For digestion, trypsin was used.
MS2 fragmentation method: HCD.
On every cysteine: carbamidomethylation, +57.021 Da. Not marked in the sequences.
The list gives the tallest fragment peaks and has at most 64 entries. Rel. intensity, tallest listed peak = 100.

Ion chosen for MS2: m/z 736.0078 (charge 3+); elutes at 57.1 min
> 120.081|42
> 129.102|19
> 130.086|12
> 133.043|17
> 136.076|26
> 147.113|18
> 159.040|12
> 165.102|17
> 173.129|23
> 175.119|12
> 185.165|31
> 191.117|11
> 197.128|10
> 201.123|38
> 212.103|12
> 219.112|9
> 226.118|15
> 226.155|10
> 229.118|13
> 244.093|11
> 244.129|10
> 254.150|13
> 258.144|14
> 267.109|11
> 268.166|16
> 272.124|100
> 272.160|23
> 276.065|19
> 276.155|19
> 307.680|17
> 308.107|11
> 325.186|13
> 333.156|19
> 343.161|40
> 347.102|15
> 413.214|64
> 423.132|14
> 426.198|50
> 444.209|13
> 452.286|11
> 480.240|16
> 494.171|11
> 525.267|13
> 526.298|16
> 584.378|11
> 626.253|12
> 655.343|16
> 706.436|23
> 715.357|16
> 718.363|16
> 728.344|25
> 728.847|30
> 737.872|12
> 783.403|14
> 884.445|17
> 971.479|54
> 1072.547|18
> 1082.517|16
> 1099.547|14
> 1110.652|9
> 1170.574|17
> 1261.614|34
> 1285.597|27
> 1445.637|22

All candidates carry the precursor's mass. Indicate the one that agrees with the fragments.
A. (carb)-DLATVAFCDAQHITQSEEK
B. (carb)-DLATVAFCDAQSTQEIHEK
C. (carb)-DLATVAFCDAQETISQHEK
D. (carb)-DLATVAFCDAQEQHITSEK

Option B, (carb)-DLATVAFCDAQSTQEIHEK.

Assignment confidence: secure, 99%
Fragment assignments:
mz,ion
147.113,y1
276.155,y2
413.214,y3
526.298,y4
655.343,y5
783.403,y6
884.445,y7
971.479,y8
1099.547,y9
1170.574,y10
1285.597,y11
1445.637,y12
159.040,b1
272.124,b2
343.161,b3
444.209,b4
129.102,y1-H2O
130.086,y1-NH3
258.144,y2-H2O
1082.517,y9-NH3
426.198,b4-H2O
525.267,b5-H2O
244.129,a2
173.129,int(TV-CO)
191.117,int(AF-CO)
201.123,int(TV)
219.112,int(AF)
254.150,int(ATV-H2O)
267.109,int(HE)
272.160,int(ATV)
276.065,int(CD)
308.107,int(FC)
347.102,int(CDA)
423.132,int(FCD)
494.171,int(AFCD)
120.081,F immonium
133.043,C(cam) immonium